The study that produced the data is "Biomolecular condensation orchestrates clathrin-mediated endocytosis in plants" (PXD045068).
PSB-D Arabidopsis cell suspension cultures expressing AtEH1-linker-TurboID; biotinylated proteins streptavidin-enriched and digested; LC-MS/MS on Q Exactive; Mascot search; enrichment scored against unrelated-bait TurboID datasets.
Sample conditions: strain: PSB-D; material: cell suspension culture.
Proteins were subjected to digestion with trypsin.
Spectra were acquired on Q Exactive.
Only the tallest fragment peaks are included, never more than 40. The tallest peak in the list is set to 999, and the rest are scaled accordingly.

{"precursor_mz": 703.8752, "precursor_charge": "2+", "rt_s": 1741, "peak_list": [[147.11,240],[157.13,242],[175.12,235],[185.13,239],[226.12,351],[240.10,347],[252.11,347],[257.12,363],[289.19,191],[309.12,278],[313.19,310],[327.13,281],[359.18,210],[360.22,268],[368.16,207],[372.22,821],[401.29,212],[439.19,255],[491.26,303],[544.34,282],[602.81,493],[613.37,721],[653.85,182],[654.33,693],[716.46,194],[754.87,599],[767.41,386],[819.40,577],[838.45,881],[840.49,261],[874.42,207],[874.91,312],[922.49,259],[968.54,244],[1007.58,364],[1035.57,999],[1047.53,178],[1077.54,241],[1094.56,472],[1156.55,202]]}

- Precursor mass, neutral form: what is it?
  1405.736 Da [(m/z − 1.00728) × 2].

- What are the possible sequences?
  LAQQQALYMAAAK
Estimated probability: 0.99
Also possible: none found

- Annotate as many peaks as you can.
  147.11 y1 | 157.13 a2 | 185.13 b2 | 289.19 y3 | 313.19 b3 | 360.22 y4 | 491.26 y5 | 654.33 y6 | 767.41 y7 | 838.45 y8 | 1047.53 b9 | 1077.54 y10-NH3 | 1094.56 y10

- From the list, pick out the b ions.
  b2, b3 and b9.

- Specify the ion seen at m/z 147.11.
  m/z 147.11 represents y1, namely the last residue (K), charge 1+.

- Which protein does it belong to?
  ADP-ribosylation factor GTPase-activating protein AGD5 (AGD5, Q9FL69), residues 339 to 351; it is shared, with other genes numbering 3.

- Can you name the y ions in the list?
  y1, y3, y4, y5, y6, y7, y8 and y10.